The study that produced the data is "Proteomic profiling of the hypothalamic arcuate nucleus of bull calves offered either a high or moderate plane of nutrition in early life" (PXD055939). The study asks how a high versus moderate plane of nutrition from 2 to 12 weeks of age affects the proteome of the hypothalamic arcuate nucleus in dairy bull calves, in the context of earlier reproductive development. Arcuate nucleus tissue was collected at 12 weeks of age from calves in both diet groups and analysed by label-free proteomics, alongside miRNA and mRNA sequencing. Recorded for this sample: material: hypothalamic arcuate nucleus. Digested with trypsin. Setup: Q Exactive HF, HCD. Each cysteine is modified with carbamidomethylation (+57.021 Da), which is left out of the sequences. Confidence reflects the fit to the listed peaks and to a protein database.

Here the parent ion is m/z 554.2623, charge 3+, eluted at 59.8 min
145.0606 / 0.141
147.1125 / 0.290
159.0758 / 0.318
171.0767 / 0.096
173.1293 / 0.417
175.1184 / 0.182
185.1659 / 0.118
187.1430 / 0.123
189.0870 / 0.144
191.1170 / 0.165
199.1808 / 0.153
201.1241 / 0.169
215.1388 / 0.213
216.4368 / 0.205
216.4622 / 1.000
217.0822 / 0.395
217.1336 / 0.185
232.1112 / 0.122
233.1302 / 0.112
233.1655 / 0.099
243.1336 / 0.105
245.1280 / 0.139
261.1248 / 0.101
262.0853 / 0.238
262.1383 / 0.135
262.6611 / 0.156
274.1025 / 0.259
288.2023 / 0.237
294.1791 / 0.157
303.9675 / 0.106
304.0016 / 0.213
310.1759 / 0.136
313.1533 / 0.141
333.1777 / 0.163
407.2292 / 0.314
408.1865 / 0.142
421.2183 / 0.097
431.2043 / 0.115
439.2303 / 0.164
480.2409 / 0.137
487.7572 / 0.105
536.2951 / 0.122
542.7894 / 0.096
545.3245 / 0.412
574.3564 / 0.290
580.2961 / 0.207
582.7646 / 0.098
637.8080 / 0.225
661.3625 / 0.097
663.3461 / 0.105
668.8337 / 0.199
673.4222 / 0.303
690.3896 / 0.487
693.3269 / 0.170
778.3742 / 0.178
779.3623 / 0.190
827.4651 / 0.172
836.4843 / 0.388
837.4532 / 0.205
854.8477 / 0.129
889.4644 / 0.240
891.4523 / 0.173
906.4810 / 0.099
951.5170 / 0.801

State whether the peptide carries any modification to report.
No modification to report.

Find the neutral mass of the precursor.
1659.765 Da, calculated as (m/z − 1.00728) × 3.

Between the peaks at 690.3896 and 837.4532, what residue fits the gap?
They sit 147.0636 apart, and that matches phenylalanine (F) (residue mass 147.0684).

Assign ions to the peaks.
147.1125  y1
262.1383  y2
333.1777  y3
480.2409  y4
690.3896  y6
837.4532  y7
487.7572  y8²⁺
580.2961  y10²⁺
637.8080  y11²⁺
145.0606  b2
232.1112  y4-NH3²⁺
542.7894  y9-H2O²⁺
693.3269  y12-NH3²⁺
778.3742  y14-H2O²⁺
582.7646  b11-NH3²⁺

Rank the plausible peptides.
SGNQDGQHFPLFADK (99%)

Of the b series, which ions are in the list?
b2.

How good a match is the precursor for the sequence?
Referenced to the computed m/z of 554.2620, the error is +0.6 ppm.

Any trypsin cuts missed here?
No site was missed.